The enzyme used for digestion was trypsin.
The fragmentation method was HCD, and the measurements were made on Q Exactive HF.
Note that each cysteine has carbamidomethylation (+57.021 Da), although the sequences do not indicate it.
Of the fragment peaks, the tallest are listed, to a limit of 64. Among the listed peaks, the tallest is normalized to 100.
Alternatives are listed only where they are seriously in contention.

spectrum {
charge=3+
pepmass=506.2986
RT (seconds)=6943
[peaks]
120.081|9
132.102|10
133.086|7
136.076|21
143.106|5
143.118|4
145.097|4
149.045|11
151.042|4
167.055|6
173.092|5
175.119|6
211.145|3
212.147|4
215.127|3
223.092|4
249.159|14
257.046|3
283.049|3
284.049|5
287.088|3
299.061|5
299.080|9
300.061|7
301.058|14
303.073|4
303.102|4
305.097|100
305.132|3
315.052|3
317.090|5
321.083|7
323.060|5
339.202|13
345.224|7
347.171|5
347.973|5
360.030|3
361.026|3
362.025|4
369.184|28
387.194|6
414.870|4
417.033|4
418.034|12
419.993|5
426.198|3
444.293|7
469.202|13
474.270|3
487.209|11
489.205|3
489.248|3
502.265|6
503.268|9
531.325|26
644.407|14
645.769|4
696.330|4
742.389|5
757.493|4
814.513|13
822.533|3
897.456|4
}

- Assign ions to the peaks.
  imm. F (120.081), a2 (145.097), b2 (173.092), y1 (175.119), y3 (345.224), y4 (444.293), y5 (531.325), y6 (644.407), b8-H2O (742.389), y7 (757.493), y8 (814.513)

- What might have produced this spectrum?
  TAAFQALGLLSVAVR
Probability correct: 0.99

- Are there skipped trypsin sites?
  No missed sites.

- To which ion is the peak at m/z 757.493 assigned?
  m/z 757.493 is assigned as y7, that is, the last 7 residues (LLSVAVR), charge 1+.

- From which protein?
  Serine/threonine-protein kinase mTOR (MTOR, P42345), residues 431 to 445.